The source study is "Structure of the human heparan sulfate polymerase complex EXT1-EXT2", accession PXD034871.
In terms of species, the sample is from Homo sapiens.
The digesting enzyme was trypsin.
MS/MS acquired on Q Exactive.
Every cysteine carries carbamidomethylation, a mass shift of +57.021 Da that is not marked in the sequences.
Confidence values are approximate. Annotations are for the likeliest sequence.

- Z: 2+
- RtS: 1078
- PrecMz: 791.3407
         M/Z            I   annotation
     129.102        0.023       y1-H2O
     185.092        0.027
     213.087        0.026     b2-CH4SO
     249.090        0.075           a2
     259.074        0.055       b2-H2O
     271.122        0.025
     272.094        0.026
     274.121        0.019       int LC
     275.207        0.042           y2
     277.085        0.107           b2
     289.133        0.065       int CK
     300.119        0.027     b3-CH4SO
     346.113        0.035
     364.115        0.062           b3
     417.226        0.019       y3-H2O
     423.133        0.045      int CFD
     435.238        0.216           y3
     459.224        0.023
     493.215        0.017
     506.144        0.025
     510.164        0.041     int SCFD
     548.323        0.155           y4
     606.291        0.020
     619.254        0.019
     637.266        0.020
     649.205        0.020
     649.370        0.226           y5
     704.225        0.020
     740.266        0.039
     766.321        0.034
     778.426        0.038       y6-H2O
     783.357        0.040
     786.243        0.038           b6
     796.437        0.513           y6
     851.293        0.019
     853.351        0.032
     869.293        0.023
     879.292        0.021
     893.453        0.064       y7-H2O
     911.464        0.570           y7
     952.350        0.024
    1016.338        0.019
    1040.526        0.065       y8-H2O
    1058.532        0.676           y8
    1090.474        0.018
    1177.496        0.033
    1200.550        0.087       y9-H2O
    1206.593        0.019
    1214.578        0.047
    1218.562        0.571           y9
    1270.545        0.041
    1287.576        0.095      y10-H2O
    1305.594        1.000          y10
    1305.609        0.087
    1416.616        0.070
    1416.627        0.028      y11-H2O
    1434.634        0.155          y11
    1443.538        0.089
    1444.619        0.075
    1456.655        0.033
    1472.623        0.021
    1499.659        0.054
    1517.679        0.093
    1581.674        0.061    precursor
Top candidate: M[+15.9949]ESCFDFTLCKK
Estimated probability: 0.99
Elemental formula: C67H104N16O22S3 | Theoretical neutral mass: 1580.6673 Da | Precursor mass error: -0.3 ppm | Explained intensity: 81% | Bonds covered: 10 of 11 | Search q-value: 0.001 | Source protein: Exostosin-1 (EXT1, Q16394) | Order not shown by the fragments: none